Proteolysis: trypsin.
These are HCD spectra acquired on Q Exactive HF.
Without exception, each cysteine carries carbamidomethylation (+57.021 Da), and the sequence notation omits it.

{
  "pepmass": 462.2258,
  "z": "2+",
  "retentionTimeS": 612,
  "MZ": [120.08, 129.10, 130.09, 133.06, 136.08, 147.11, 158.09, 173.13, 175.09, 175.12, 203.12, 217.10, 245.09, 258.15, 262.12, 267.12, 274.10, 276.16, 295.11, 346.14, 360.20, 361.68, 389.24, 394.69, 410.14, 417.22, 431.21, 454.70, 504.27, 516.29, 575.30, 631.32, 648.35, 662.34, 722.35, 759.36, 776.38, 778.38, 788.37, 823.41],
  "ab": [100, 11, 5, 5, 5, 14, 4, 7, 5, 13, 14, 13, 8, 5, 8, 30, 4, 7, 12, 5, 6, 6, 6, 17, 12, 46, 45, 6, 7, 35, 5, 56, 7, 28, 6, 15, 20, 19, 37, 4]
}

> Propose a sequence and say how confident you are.
FNSADIEK (very high, 99%)

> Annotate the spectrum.
mz,ion
120.08,immonium F
129.10,y1-H2O
130.09,y1-NH3
147.11,y1
245.09,b2-NH3
258.15,y2-H2O
262.12,b2
274.10,internal SAD
276.16,y2
389.24,y3
504.27,y4
575.30,y5
662.34,y6
759.36,y7-NH3
776.38,y7
Another precursor seems to contribute: M(ox)FDVGGQR (2+, m/z 463.21): y1 175.12, b2 295.11, y3 360.20, b3 410.14, y4 417.22, y5 516.29, y6 631.32, y7 778.38